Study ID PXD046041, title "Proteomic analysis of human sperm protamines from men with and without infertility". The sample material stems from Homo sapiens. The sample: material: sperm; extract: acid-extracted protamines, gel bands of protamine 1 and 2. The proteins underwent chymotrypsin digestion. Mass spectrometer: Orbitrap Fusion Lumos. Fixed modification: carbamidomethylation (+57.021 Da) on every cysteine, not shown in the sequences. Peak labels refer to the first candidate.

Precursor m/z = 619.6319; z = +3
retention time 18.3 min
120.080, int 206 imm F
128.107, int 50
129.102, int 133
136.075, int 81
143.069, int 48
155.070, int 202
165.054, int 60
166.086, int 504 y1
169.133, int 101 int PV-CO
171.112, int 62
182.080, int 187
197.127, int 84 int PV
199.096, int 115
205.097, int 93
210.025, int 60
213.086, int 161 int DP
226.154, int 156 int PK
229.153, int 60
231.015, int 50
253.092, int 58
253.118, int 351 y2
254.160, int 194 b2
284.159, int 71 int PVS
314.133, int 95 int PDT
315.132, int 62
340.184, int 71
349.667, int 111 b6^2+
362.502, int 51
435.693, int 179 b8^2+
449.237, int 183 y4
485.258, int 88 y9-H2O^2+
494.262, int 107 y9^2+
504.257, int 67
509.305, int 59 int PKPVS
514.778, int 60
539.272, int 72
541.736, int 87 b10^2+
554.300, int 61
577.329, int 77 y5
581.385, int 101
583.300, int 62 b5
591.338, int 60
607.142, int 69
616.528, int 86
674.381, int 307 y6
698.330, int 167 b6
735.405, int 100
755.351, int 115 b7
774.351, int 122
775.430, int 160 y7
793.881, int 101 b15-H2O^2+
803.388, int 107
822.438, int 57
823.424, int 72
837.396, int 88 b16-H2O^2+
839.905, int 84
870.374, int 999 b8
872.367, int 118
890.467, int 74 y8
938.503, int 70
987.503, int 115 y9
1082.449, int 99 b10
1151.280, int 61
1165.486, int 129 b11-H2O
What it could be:
* PRPTMDGDPDTPKPVSF, probability 99%
PTMs: none; Calculated mass: 1855.8774 Da; Mass error: -1.9 ppm; Share of listed intensity explained: 65%; Source protein: Cathelicidin antimicrobial peptide (CAMP, P49913); Stretches of unproven order: P1-R2, P3-M5, P14-V15